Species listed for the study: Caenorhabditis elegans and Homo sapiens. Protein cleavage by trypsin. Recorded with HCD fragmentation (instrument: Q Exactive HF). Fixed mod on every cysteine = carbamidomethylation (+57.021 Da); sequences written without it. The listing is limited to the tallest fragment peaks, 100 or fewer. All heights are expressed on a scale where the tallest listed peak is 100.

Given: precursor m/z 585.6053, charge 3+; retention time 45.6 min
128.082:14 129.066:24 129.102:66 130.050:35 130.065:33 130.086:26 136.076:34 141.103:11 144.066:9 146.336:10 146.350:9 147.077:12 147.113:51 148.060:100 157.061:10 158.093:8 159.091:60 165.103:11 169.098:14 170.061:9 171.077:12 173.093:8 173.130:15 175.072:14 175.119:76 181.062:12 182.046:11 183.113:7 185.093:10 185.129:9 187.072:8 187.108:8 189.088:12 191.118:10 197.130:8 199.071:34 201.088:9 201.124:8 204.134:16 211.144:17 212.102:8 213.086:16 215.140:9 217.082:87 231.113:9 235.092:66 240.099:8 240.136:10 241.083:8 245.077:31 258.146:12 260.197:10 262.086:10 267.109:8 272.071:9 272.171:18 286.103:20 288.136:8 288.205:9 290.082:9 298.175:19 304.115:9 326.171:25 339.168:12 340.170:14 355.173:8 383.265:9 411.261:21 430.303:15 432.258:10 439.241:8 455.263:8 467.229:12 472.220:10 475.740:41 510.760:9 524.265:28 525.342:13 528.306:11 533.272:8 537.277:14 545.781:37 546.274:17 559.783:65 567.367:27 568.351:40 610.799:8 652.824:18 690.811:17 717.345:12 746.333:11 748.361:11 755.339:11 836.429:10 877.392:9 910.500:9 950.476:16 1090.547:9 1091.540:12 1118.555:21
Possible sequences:
1. KIEAQHENPAWESSE 0.98
Modified residues: none
Calculated monoisotopic mass: 1753.7907 Da
Error: +1.9 ppm
Bonds covered: 8 of 14
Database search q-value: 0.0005
Neutral mass: 1753.794 Da
Residues whose order the peaks leave open: K1-E7
Labelled peaks: {"y1": 148.06, "y2": 235.09, "b7": 836.43, "b8": 950.48, "b8++": 475.74, "b9++": 524.27, "b10": 1118.56, "b10++": 559.78, "b11++": 652.82, "b12++": 717.35, "y1-H2O": 130.05, "y2-H2O": 217.08, "y3-H2O": 304.12, "b8-NH3++": 467.23, "W immonium": 159.09}